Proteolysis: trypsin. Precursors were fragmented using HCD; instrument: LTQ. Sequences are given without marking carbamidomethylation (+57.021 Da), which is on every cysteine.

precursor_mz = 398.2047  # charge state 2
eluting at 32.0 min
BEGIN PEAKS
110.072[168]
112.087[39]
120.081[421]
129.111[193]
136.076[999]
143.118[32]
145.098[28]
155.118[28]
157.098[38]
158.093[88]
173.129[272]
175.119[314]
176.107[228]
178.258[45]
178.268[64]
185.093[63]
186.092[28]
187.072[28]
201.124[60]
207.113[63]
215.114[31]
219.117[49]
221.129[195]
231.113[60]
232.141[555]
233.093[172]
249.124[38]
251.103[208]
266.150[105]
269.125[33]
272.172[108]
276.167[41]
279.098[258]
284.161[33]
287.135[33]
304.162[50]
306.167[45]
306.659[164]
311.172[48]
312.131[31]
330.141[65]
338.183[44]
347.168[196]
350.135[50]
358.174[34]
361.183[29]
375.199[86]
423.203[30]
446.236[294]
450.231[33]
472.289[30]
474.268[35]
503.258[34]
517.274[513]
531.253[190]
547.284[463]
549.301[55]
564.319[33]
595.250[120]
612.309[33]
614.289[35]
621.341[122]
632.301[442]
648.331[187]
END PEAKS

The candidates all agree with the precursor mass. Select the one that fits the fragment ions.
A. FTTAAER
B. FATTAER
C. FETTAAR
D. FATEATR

The answer is A. Matched b and y fragment ions: 7 for A, 5 for B, 2 for C and 4 for D.

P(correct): 99%
Explained peaks:
547.284	y5
120.081	imm F
175.119	y1
446.236	y4
221.129	a2
648.331	y6
158.093	y1-NH3
375.199	y3
231.113	b2-H2O
304.162	y2
112.087	imm R-NH3
249.124	b2
358.174	y3-NH3
287.135	y2-NH3